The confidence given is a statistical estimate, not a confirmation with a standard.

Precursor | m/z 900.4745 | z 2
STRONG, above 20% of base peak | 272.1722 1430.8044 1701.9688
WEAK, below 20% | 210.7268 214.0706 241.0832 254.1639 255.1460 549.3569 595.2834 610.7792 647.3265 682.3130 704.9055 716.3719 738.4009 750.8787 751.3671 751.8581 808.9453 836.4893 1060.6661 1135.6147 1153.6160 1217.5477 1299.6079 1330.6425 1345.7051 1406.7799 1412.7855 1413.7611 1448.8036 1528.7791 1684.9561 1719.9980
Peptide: LLS(+79.97)PRPSLLTPTGDPR - 90%
Mods: phosphorylation on S3 | Calculated mass: 1798.9342 Da | Precursor mass error: +0.1 ppm | Backbone bonds with an ion: 4 of 15 | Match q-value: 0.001 | Source protein: Nuclear receptor corepressor 2 (NCOR2, Q9Y618) | Position in protein: 937-952 | Protein's organism: Homo sapiens | Neutral mass: 1798.934 Da
Matched peaks: 254.1639: y2-H2O, 255.1460: y2-NH3, 272.1722: y2, 549.3569: b5-H3PO4, 647.3265: b5, 738.4009: y14-H3PO4^2, 1060.6661: b10-H3PO4, 1135.6147: y11-H2O, 1153.6160: y11, 1406.7799: y13, 1413.7611: b13, 1430.8044: b14-H3PO4, 1528.7791: b14

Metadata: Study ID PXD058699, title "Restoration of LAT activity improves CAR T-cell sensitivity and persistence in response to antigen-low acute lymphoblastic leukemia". This one is from Homo sapiens. Enzyme: trypsin. The mass spectrometer was Q Exactive HF-X. The peak lists were processed by MaxQuant, which moves fragments of known charge to their 1+ m/z.